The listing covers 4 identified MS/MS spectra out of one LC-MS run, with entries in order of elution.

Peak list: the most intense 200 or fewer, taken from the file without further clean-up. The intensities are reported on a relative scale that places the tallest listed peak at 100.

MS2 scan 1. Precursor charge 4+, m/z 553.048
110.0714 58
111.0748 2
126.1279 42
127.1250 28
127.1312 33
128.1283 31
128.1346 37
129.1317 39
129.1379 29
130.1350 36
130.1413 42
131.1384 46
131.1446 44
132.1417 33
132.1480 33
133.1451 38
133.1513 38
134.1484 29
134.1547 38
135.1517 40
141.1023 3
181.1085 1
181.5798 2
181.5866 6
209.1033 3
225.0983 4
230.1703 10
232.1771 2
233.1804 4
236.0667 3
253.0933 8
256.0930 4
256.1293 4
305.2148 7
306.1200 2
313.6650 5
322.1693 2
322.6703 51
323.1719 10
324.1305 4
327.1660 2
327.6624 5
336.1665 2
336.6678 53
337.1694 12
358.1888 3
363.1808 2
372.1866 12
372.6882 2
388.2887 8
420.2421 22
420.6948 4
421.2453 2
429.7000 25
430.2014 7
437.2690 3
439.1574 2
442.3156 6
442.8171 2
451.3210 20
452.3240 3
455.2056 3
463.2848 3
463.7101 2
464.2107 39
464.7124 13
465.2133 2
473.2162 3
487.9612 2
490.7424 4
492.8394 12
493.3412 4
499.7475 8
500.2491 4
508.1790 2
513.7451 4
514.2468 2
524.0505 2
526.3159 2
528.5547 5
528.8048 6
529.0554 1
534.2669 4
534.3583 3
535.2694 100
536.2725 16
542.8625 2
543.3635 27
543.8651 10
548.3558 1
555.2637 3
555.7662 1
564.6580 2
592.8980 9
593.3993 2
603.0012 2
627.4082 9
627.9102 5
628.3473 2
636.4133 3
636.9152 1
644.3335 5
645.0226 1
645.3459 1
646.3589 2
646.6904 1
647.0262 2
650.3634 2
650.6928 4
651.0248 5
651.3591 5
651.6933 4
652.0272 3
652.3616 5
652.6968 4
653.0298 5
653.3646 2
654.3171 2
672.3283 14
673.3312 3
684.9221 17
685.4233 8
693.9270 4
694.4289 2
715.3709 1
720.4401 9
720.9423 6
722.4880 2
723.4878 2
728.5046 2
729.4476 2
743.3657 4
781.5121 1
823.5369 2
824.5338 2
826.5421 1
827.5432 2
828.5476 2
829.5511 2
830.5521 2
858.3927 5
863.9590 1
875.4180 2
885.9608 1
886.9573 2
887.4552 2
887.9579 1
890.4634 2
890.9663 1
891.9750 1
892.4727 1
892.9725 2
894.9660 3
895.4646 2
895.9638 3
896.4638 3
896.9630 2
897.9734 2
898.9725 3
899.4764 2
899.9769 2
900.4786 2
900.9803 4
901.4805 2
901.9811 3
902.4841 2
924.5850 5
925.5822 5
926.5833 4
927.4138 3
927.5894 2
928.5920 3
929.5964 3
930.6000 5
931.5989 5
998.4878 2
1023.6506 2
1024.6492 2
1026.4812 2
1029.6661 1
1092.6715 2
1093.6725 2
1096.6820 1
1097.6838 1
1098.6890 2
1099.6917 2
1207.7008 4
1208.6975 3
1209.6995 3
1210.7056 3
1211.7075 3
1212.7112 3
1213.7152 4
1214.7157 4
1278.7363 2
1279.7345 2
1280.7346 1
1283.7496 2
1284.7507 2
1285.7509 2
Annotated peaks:
H immonium 110.0714
H immonium M+1 111.0748
reporter ion 126.1279
reporter ion 127.1250
reporter ion 127.1312
reporter ion 128.1283
reporter ion 128.1346
reporter ion 129.1317
reporter ion 129.1379
reporter ion 130.1350
reporter ion 130.1413
reporter ion 131.1384
reporter ion 131.1446
reporter ion 132.1417
reporter ion 132.1480
reporter ion 133.1451
reporter ion 133.1513
reporter ion 134.1484
reporter ion 134.1547
reporter ion 135.1517
internal HA-CO 181.1085
internal HA 209.1033
internal DH-CO 225.0983
internal DH 253.0933
intact tag 305.2148
internal DHA 324.1305
b3-H2O^2 327.6624
b3^2 336.6678
b3^2 M+1 337.1694
b4-H2O^2 363.1808
b4^2 372.1866
b4^2 M+1 372.6882
b1 420.2421
b5-H2O^2 420.6948
b1 M+1 421.2453
b5^2 429.7000
b5^2 M+1 430.2014
internal DHAD 439.1574
y2^2 442.3156
y2^2 M+1 442.8171
y1 451.3210
y1 M+1 452.3240
b6-H3PO4^2 464.2107
b6-H3PO4^2 M+1 464.7124
b6-H3PO4^2 M+2 465.2133
y3^2 492.8394
y3^2 M+1 493.3412
b7-H3PO4^2 513.7451
b7-H3PO4^2 M+1 514.2468
prec-H3PO4^4 528.5547
prec-H3PO4^4 M+1 528.8048
prec-H3PO4^4 M+2 529.0554
y4-H2O^2 534.3583
b2 535.2694
b2 M+1 536.2725
y4^2 543.3635
y4^2 M+1 543.8651
y5^2 592.8980
y5^2 M+1 593.3993
y6-H3PO4^2 627.4082
y6-H3PO4^2 M+1 627.9102
a3 644.3335
b3-H2O 654.3171
b3 672.3283
b3 M+1 673.3312
y7-H3PO4^2 684.9221
y7-H3PO4^2 M+1 685.4233
a4 715.3709
y8-H3PO4^2 720.4401
y8-H3PO4^2 M+1 720.9423
b4 743.3657
b5 858.3927
y10-NH3^2 886.9573
y10-NH3^2 M+1 887.4552
y10-NH3^2 M+2 887.9579
b6-H3PO4 927.4138
b7-H3PO4 1026.4812
Call: (+304.21)-DDHADS(+79.97)VTTK(+304.21)K(+304.21)
How sure: confident
Other possibilities: -
Elemental formula: C73[13C]21H157N18[15N]6O33P
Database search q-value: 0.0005

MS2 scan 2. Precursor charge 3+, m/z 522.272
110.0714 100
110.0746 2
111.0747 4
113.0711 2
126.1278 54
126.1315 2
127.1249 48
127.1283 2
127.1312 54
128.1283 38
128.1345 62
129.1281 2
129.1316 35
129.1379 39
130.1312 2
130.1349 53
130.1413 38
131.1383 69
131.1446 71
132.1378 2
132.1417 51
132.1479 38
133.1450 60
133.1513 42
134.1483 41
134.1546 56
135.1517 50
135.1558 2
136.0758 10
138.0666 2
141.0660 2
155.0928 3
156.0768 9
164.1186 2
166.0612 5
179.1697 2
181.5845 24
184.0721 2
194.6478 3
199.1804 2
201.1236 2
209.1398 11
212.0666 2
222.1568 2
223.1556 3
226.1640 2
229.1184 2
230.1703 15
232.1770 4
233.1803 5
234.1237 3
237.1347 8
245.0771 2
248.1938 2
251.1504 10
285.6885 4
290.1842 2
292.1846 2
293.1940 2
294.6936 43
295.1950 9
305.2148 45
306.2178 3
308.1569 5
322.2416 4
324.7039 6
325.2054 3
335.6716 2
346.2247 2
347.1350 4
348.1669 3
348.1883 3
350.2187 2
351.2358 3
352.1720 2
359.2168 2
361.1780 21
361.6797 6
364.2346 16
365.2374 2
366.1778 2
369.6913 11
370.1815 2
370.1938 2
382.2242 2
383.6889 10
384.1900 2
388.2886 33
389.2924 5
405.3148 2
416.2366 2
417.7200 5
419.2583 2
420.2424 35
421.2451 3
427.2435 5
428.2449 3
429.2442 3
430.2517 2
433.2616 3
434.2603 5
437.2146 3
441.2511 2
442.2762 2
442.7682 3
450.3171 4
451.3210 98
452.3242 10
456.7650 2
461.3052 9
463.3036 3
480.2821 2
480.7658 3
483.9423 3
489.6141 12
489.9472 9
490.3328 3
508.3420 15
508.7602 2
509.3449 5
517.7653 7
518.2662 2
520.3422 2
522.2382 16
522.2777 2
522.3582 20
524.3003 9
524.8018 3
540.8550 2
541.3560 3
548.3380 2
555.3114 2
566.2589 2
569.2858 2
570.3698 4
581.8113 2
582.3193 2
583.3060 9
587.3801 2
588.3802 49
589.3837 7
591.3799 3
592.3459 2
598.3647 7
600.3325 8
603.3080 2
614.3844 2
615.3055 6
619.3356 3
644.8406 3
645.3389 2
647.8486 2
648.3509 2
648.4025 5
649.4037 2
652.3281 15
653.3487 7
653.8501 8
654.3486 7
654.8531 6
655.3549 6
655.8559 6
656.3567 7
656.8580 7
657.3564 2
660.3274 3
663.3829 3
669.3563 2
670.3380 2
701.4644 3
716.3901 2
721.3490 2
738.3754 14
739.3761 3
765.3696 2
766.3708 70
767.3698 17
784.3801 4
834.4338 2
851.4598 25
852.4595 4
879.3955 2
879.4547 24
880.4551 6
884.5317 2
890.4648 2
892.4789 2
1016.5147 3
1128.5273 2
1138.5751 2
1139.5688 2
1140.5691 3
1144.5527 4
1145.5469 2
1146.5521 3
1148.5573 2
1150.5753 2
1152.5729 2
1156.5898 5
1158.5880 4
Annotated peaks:
H immonium 110.0714
H immonium M+1 111.0747
reporter ion 126.1278
reporter ion 126.1315
reporter ion 127.1249
reporter ion 127.1283
reporter ion 127.1312
reporter ion 128.1283
reporter ion 128.1345
reporter ion 129.1281
reporter ion 129.1316
reporter ion 129.1379
reporter ion 130.1312
reporter ion 130.1349
reporter ion 130.1413
reporter ion 131.1383
reporter ion 131.1446
reporter ion 132.1378
reporter ion 132.1417
reporter ion 132.1479
reporter ion 133.1450
reporter ion 133.1513
reporter ion 134.1483
reporter ion 134.1546
reporter ion 135.1517
reporter ion 135.1558
Y immonium 136.0758
internal IH-CO 223.1556
y1^2 226.1640
internal IH 251.1504
y2^2 294.6936
y2^2 M+1 295.1950
intact tag 305.2148
intact tag M+1 306.2178
y3^2 351.2358
b1 420.2424
b1 M+1 421.2451
y5-H3PO4^2 442.7682
y1 451.3210
y1 M+1 452.3242
prec-H3PO4^3 489.6141
prec-H3PO4^3 M+1 489.9472
b6-H3PO4^2 508.7602
y6-H3PO4^2 524.3003
y6-H3PO4^2 M+1 524.8018
a2 555.3114
y2-H2O 570.3698
b2 583.3060
y2 588.3802
y2 M+1 589.3837
b3-H3PO4 652.3281
y3 701.4644
b4-H3PO4 766.3708
b4-H3PO4 M+1 767.3698
b5-H3PO4 879.4547
b5-H3PO4 M+1 880.4551
y5-H3PO4 884.5317
b6-H3PO4 1016.5147
Call: (+304.21)-DYS(+79.97)NIHK(+304.21)
How sure: confident
Other possibilities: -
Elemental formula: C54[13C]14H108N13[15N]4O22P
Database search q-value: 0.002

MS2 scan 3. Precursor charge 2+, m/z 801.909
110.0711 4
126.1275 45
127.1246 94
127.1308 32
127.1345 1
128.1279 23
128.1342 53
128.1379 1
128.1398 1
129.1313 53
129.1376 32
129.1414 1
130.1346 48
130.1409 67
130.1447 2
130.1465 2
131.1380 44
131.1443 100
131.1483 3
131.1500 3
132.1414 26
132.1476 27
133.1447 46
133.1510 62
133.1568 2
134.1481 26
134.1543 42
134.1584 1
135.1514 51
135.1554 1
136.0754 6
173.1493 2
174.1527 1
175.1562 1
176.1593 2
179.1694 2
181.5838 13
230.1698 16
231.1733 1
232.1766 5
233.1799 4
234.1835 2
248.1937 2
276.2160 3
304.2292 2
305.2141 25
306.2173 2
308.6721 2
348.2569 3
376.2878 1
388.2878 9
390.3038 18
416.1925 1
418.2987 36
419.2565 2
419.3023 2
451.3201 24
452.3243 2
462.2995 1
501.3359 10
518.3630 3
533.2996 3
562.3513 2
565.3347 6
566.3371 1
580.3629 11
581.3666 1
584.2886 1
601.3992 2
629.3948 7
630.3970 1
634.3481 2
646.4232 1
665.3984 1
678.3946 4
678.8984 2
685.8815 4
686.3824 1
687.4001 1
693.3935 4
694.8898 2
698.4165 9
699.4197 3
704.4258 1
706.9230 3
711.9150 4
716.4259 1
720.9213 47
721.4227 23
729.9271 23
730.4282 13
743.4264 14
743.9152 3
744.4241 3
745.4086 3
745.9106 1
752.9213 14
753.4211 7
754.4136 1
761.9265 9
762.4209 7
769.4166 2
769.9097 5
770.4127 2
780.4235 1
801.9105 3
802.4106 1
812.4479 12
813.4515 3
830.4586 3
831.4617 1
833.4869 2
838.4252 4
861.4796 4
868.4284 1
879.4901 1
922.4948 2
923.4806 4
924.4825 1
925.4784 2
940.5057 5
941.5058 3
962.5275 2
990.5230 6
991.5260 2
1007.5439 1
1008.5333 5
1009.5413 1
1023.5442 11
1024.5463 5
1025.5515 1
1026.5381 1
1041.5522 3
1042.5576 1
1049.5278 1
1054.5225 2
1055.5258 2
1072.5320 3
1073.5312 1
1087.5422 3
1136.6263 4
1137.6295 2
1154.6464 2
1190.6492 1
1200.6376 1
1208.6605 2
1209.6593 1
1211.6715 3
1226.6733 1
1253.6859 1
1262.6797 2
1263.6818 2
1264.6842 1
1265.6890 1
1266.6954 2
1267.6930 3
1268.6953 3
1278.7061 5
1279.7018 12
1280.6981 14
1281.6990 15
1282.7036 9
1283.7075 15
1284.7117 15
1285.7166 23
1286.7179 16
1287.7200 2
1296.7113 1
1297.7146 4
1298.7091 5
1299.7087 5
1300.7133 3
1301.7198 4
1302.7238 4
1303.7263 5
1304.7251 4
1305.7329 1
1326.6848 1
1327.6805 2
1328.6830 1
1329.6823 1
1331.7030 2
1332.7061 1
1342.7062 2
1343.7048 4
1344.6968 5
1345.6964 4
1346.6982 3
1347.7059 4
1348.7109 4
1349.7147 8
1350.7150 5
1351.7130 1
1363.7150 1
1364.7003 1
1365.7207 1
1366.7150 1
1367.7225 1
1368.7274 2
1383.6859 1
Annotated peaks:
reporter ion 126.1275
reporter ion 127.1246
reporter ion 127.1308
reporter ion 127.1345
reporter ion 128.1279
reporter ion 128.1342
reporter ion 128.1379
reporter ion 128.1398
reporter ion 129.1313
reporter ion 129.1376
reporter ion 129.1414
reporter ion 130.1346
reporter ion 130.1409
reporter ion 130.1447
reporter ion 130.1465
reporter ion 131.1380
reporter ion 131.1443
reporter ion 131.1483
reporter ion 131.1500
reporter ion 132.1414
reporter ion 132.1476
reporter ion 133.1447
reporter ion 133.1510
reporter ion 133.1568
reporter ion 134.1481
reporter ion 134.1543
reporter ion 134.1584
reporter ion 135.1514
reporter ion 135.1554
Y immonium 136.0754
intact tag 305.2141
intact tag M+1 306.2173
a1 390.3038
b1 418.2987
b1 M+1 419.3023
y1 451.3201
y1 M+1 452.3243
b2-CH4SO 501.3359
y2-H2O 562.3513
b2 565.3347
b2 M+1 566.3371
y2 580.3629
y2 M+1 581.3666
b3-CH4SO 629.3948
b3-CH4SO M+1 630.3970
a3 665.3984
b3 693.3935
y3 743.4264
y3 M+1 744.4241
prec-H3PO4^2 752.9213
prec-H3PO4^2 M+1 753.4211
prec-CH4SO^2 769.9097
prec-CH4SO^2 M+1 770.4127
prec^2 801.9105
prec^2 M+1 802.4106
y4-H3PO4 812.4479
y4-H3PO4 M+1 813.4515
b5-H3PO4 925.4784
y5-H3PO4 940.5057
y5-H3PO4 M+1 941.5058
b6-H3PO4 1054.5225
b6-H3PO4 M+1 1055.5258
y6-H3PO4 1087.5422
Call: (+304.21)-LM(+15.99)QS(+79.97)YEK(+304.21)
How sure: confident
Other possibilities: -
Elemental formula: C55[13C]14H114N11[15N]4O23PS
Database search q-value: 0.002

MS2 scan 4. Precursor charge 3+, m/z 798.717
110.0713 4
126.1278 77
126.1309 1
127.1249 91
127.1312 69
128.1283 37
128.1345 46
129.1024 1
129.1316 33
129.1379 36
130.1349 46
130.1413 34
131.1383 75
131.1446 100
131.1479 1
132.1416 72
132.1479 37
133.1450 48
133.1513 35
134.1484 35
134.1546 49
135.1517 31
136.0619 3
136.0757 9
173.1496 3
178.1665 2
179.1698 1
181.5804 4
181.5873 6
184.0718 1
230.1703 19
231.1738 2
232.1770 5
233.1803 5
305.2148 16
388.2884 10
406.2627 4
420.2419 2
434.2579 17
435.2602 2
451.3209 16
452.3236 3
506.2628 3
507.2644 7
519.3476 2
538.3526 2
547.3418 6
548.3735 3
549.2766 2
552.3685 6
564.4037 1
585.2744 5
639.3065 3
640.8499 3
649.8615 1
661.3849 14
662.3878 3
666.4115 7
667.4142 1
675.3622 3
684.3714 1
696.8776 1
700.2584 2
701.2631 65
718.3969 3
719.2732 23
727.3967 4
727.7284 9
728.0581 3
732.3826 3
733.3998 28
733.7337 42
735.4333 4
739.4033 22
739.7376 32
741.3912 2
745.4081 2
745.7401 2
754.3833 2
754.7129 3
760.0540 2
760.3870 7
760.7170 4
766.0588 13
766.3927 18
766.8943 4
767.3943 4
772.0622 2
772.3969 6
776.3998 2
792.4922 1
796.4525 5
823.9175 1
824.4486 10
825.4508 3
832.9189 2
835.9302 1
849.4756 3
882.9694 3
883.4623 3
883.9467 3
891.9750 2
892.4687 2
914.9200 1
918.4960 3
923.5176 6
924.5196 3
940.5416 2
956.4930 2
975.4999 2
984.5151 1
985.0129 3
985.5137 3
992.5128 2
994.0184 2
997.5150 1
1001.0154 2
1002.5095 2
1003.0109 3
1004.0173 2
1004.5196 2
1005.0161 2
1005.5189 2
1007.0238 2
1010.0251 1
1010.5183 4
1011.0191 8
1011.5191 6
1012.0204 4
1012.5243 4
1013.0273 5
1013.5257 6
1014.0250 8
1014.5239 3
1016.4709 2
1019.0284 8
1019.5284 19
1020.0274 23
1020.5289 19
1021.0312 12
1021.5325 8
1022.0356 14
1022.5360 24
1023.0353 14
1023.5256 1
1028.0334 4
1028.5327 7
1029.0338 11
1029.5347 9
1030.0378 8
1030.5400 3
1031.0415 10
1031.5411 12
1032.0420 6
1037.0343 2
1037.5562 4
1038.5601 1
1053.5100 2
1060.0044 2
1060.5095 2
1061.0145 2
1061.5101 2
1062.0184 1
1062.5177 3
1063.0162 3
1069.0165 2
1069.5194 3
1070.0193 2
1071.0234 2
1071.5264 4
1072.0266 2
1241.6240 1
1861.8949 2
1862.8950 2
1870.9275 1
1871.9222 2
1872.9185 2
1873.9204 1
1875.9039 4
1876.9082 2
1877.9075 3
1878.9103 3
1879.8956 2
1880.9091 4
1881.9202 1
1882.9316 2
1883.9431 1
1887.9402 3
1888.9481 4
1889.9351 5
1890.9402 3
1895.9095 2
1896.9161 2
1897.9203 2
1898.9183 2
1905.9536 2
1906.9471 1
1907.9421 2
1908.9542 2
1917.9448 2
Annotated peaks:
reporter ion 126.1278
reporter ion 126.1309
reporter ion 127.1249
reporter ion 127.1312
reporter ion 128.1283
reporter ion 128.1345
reporter ion 129.1316
reporter ion 129.1379
reporter ion 130.1349
reporter ion 130.1413
reporter ion 131.1383
reporter ion 131.1446
reporter ion 131.1479
reporter ion 132.1416
reporter ion 132.1479
reporter ion 133.1450
reporter ion 133.1513
reporter ion 134.1484
reporter ion 134.1546
reporter ion 135.1517
Y immonium 136.0757
intact tag 305.2148
a1 406.2627
b1 434.2579
b1 M+1 435.2602
y1 451.3209
y1 M+1 452.3236
a2 519.3476
b2 547.3418
y2 552.3685
b8^2 640.8499
b3 661.3849
b3 M+1 662.3878
y3 666.4115
y3 M+1 667.4142
b9-H3PO4^2 675.3622
b10-H3PO4^2 732.3826
y4-H3PO4 735.4333
prec-H3PO4^3 766.0588
prec-H3PO4^3 M+1 766.3927
a4 796.4525
b4 824.4486
b4 M+1 825.4508
y5-H3PO4 849.4756
b5 923.5176
b5 M+1 924.5196
y6-H3PO4 1016.4709
b6 1037.5562
b6 M+1 1038.5601
Call: (+304.21)-ELNYVNSRS(+79.97)NS(+79.97)NTK(+304.21)
How sure: fairly confident
Other possibilities: -
Elemental formula: C82[13C]14H160N24[15N]4O38P2
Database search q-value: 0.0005

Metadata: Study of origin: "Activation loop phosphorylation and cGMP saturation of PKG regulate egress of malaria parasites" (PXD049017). organism=Plasmodium falciparum 3D7. Sample details: strain: 3D7; material: schizonts; treatment: compound 2 for 2 h then washout for 15 min; extract: phosphopeptides (SMOAC TiO2 and Fe-NTA), high pH reversed-phase fraction; tmt mix: PKG-GFP control, pkg T695A and pkg T695E lines (rapamycin treated), 3 biological x 2 technical replicates; fraction: 4. Digestion was done with trypsin. Measured on Orbitrap Eclipse (HCD).